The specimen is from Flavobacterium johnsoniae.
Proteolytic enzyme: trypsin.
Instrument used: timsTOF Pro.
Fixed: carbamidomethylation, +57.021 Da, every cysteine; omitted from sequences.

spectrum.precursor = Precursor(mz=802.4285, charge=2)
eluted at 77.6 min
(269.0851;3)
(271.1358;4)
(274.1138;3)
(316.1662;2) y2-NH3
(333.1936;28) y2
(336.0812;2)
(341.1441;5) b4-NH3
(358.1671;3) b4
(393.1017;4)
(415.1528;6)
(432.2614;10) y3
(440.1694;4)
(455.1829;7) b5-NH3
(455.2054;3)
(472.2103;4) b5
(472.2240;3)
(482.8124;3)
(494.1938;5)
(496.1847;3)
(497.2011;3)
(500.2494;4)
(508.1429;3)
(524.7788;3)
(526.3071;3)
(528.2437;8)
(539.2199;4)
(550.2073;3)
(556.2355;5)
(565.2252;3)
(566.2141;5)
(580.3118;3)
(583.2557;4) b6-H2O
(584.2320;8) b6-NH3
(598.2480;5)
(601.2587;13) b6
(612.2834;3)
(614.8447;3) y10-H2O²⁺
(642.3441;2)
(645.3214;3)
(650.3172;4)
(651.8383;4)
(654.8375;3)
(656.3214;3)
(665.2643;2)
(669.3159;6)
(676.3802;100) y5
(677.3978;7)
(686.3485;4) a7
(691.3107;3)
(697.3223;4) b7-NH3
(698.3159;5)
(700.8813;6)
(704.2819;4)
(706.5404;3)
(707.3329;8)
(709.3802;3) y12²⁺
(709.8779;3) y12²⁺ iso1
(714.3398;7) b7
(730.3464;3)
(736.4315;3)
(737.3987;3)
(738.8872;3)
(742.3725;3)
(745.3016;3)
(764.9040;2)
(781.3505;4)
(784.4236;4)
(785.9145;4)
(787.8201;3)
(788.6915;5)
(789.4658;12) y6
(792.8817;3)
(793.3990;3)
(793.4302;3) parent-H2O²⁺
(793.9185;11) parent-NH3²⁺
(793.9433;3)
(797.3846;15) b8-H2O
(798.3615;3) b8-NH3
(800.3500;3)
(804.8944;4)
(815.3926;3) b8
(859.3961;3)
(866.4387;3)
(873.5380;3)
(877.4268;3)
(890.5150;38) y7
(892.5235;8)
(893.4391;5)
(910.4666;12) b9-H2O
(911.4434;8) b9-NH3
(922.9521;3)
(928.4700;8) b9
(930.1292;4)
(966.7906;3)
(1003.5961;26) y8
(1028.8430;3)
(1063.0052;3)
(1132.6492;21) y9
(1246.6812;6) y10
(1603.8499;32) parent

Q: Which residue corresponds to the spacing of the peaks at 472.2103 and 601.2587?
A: Delta = 129.0484; match: glutamate (E) (residue mass 129.0426).

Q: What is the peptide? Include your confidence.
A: SVGNNEITIPFVWK, 99%

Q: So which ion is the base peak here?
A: At m/z 676.3802: y5, corresponding to the last 5 residues (PFVWK), charge 1+.